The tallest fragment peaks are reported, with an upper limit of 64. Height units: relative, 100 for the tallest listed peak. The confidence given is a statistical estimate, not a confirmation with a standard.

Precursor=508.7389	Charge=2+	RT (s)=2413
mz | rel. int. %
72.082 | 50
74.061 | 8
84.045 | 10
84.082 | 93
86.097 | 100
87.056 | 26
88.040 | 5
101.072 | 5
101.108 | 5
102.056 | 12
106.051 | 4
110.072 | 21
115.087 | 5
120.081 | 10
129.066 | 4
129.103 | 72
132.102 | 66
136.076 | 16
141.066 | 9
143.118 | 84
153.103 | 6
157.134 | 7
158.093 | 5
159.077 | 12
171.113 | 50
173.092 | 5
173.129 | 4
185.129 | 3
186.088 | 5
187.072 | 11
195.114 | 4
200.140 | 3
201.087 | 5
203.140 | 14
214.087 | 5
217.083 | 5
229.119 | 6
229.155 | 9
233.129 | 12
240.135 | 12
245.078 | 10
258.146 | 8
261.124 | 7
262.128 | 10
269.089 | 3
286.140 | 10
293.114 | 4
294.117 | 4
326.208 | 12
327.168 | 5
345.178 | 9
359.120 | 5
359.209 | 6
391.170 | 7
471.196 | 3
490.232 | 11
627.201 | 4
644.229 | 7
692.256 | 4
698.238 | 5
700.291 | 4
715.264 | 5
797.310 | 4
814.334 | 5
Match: AVDENGNNAL
Confidence: almost certain
Mods: none
Calculated mass: 1015.4571 Da
Precursor error: +6.1 ppm
Intensity explained: 52%
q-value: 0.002
Source protein: Rabankyrin-5 (ANKFY1, Q9P2R3)
Taxon: Homo sapiens
Neutral mass: 1015.463 Da
Residues the ladder does not order: A1-V2, E4-N7
Annotation: 86.097 -> immonium L/I | 143.118 -> a2+ | 132.102 -> y1+ | 72.082 -> immonium V | 171.113 -> b2+ | 87.056 -> immonium N | 203.140 -> y2+ | 102.056 -> immonium E | 245.078 -> internal DE | 286.140 -> b3+ | 84.045 -> immonium E-H2O | 258.146 -> a3+ | 153.103 -> b2-H2O+ | 217.083 -> internal DE-CO | 359.120 -> internal DEN | 814.334 -> b8+ | 186.088 -> internal NA | 88.040 -> immonium D | 158.093 -> internal NA-CO | 797.310 -> b8-NH3+ | 700.291 -> b7+ | 185.129 -> y2-H2O+

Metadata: The sample under study is from Homo sapiens. Recorded for this sample: strain: HAP1; material: cultured cells; extract: HLA class I immunopeptides (W6/32 immunoprecipitation). Note that the peptides were measured with no protease digestion. Spectra were acquired by HCD fragmentation; the instrument was Q Exactive HF.